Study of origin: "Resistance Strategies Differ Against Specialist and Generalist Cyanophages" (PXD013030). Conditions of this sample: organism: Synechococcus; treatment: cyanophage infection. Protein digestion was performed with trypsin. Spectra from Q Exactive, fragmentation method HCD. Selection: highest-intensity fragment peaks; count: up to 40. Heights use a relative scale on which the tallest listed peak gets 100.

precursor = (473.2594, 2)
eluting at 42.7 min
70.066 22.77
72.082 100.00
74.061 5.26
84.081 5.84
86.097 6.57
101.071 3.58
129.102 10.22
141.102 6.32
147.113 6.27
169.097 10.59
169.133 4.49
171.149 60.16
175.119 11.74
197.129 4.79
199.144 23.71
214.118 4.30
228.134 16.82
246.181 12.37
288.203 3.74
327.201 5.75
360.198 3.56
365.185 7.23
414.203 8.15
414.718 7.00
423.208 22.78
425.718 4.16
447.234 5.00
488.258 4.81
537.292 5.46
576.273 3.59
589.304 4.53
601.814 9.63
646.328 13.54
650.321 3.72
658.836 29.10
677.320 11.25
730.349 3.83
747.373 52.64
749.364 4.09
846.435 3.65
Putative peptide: VVTGTQANR
Certainty: 0.99
Modifications: none | Calculated mass: 944.5039 Da | Intensity explained: 57% | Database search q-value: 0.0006 | Residues the ladder does not order: A7-N8
Peak identities: y1 at 175.119; y3 at 360.198; y4 at 488.258; y5 at 589.304; y6 at 646.328; y7 at 747.373; y8 at 846.435; b2 at 199.144; y7-NH3 at 730.349; y7-H2O++ at 365.185; y8-H2O++ at 414.718; a2 at 171.149; imm(V) at 72.082; imm(T) at 74.061; imm(Q) at 101.071